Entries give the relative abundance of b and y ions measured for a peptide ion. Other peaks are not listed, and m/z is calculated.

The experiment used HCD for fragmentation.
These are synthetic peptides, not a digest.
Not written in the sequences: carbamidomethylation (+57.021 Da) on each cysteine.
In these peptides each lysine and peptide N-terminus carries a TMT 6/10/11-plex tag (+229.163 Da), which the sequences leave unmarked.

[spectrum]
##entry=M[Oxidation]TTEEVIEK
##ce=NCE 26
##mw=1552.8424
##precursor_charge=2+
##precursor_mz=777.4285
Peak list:
376.28 / 100.0 = y1
377.21 / 52.0 = b1
478.25 / 19.0 = b2
505.32 / 61.0 = y2
579.30 / 14.0 = b3
618.40 / 55.0 = y3
708.34 / 26.0 = b4
717.47 / 49.0 = y4
837.39 / 35.0 = b5
846.51 / 40.0 = y5
936.45 / 31.0 = b6
975.56 / 28.0 = y6
1049.54 / 28.0 = b7
1076.60 / 59.0 = y7
1177.65 / 60.0 = y8

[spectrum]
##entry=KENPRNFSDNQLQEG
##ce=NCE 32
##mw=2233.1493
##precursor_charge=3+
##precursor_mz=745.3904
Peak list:
205.08 / 5.9 = y2
294.22 / 1.5 = b1 2+
333.14 / 14.7 = y3
358.74 / 7.3 = b2 2+
415.76 / 7.3 = b3 2+
446.22 / 2.9 = y4
542.34 / 2.9 = b5 2+
599.36 / 2.9 = b6 2+
672.89 / 2.9 = b7 2+
716.41 / 2.9 = b8 2+
773.92 / 41.2 = b9 2+
830.94 / 36.8 = b10 2+
894.97 / 100.0 = b11 2+
951.52 / 39.7 = b12 2+
1015.54 / 13.2 = b13 2+

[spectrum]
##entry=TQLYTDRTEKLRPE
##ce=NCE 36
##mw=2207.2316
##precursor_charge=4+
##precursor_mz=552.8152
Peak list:
245.11 / 100.0 = y2
419.92 / 100.0 = y8 3+
551.33 / 50.0 = y7 2+
603.35 / 25.0 = b11 3+

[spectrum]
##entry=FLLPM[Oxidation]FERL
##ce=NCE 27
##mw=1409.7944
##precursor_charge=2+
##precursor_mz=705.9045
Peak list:
132.10 / 3.0 = y1
288.20 / 31.0 = y2
377.24 / 41.0 = b1
490.32 / 37.0 = b2
603.41 / 100.0 = b3
640.36 / 47.0 = b8 2+
808.40 / 45.0 = y6
847.49 / 8.0 = b5
921.49 / 15.0 = y7
1034.57 / 16.0 = y8
1123.61 / 16.0 = b7

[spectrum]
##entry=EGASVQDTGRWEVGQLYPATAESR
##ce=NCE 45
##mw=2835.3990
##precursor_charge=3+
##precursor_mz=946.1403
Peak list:
175.12 / 77.0 = y1
262.15 / 100.0 = y2
359.21 / 43.0 = b1
391.19 / 8.0 = y3
416.23 / 28.0 = b2
462.23 / 14.0 = y4
487.27 / 41.0 = b3
563.28 / 11.0 = y5
574.30 / 76.0 = b4
615.82 / 9.0 = b10 2+
634.32 / 13.0 = y6
673.37 / 32.0 = b5
731.37 / 64.0 = y7
773.38 / 19.0 = b12 2+
801.43 / 30.0 = b6
822.91 / 5.0 = b13 2+
851.42 / 17.0 = b14 2+
894.43 / 21.0 = y8
915.45 / 42.0 = b15 2+
916.46 / 60.0 = b7
960.98 / 14.0 = y17 2+
971.99 / 12.0 = b16 2+
1007.52 / 19.0 = y9
1017.51 / 9.0 = b8
1074.53 / 9.0 = b9
1192.60 / 37.0 = y11
1291.66 / 16.0 = y12
1420.71 / 10.0 = y13
1606.79 / 7.0 = y14

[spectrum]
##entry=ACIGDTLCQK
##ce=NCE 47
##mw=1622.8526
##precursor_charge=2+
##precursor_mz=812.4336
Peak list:
301.21 / 88.0 = b1
376.28 / 35.0 = y1
461.24 / 100.0 = b2
504.33 / 13.0 = y2
574.32 / 15.0 = b3
631.34 / 11.0 = b4
664.36 / 15.0 = y3
746.37 / 64.0 = b5
777.45 / 5.0 = y4
847.42 / 11.0 = b6
878.50 / 4.0 = y5
960.50 / 2.0 = b7
1050.55 / 3.0 = y7

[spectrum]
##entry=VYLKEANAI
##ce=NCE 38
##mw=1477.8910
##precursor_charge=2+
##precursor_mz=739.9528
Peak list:
203.14 / 4.0 = y2
329.24 / 69.0 = b1
481.83 / 20.0 = b4 2+
492.30 / 31.0 = b2
546.35 / 52.0 = b5 2+
581.87 / 32.0 = b6 2+
605.39 / 22.0 = b3
638.89 / 100.0 = b7 2+
674.41 / 40.0 = b8 2+
874.52 / 15.0 = y6
987.60 / 11.0 = y7
1091.69 / 5.0 = b5
1150.67 / 25.0 = y8

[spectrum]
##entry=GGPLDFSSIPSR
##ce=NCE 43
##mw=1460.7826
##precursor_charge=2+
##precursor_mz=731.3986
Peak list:
175.12 / 44.0 = y1
262.15 / 5.0 = y2
287.19 / 22.0 = b1
344.21 / 34.0 = b2
359.20 / 38.0 = y3
441.27 / 5.0 = b3
472.29 / 10.0 = y4
554.35 / 20.0 = b4
559.32 / 7.0 = y5
646.35 / 8.0 = y6
669.38 / 100.0 = b5
793.42 / 70.0 = y7
816.45 / 15.0 = b6
903.48 / 17.0 = b7
908.45 / 8.0 = y8
990.51 / 19.0 = b8
1021.53 / 2.0 = y9
1103.59 / 3.0 = b9
1118.58 / 6.0 = y10
1175.61 / 4.0 = y11
1287.68 / 6.0 = b11

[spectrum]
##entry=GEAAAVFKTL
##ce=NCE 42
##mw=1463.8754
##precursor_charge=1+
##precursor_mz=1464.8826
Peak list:
287.19 / 9.0 = b1
416.23 / 45.0 = b2
487.27 / 56.0 = b3
558.31 / 100.0 = b4
590.41 / 9.0 = y3
629.35 / 89.0 = b5
728.41 / 26.0 = b6
737.48 / 8.0 = y4
836.54 / 3.0 = y5
875.48 / 5.0 = b7
1232.74 / 2.0 = b8